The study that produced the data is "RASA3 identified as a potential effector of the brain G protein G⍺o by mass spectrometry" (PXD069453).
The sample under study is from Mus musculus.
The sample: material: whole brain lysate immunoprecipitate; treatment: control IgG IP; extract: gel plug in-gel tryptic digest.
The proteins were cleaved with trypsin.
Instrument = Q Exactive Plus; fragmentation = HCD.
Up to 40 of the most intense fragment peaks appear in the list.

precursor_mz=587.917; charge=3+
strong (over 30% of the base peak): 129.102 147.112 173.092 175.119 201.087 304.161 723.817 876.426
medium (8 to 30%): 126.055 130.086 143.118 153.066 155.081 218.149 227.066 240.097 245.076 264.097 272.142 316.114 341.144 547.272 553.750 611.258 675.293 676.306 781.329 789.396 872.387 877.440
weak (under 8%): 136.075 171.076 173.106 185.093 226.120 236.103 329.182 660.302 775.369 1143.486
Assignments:
723.817,y11²⁺
173.092,a2
201.087,b2
304.161,y2
175.119,y1
316.114,b3
553.750,y8²⁺
675.293,y10²⁺
611.258,y9²⁺
781.329,y12²⁺
227.066,int(ED-H2O)
341.144,int(DPQ)
245.076,int(ED)
226.120,int(PQ)
Peptide: AEDPQDEQERMEER
Confidence in the match: 0.99
Modified residues: none
Molecular formula: C68H108N22O31S
Share of listed intensity explained: 52%
Bond coverage: 7 of 13
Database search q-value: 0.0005
Observed mass: 1760.729 Da